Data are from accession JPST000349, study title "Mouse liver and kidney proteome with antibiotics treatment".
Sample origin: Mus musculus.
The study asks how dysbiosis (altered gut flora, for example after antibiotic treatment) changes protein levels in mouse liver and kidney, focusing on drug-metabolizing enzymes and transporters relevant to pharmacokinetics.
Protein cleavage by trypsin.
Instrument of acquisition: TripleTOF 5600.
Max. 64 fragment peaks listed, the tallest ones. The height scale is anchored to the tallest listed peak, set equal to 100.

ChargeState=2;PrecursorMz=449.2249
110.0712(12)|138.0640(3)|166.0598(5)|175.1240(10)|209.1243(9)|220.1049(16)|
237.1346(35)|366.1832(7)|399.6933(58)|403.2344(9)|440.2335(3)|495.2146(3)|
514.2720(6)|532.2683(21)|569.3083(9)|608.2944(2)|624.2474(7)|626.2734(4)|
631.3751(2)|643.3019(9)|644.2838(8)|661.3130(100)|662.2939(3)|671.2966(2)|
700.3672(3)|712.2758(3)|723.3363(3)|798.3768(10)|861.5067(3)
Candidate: VHEEIDR
Assignment confidence: fair, 65%
Also possible: VHEELDR [speculative, 35%]
The sequence fits with Ile and with Leu.
Precursor neutral mass: 896.435 Da
Peak identities (best match):
ion	m/z
immonium H	110.0712
b_2	237.1346
b_3	366.1832
y_6²⁺	399.6933
y_3	403.2344
b_4	495.2146
y_4-H2O	514.2720
y_4	532.2683
b_5	608.2944
y_5-H2O	643.3019
y_5-NH3	644.2838
y_5	661.3130
b_6	723.3363
y_6	798.3768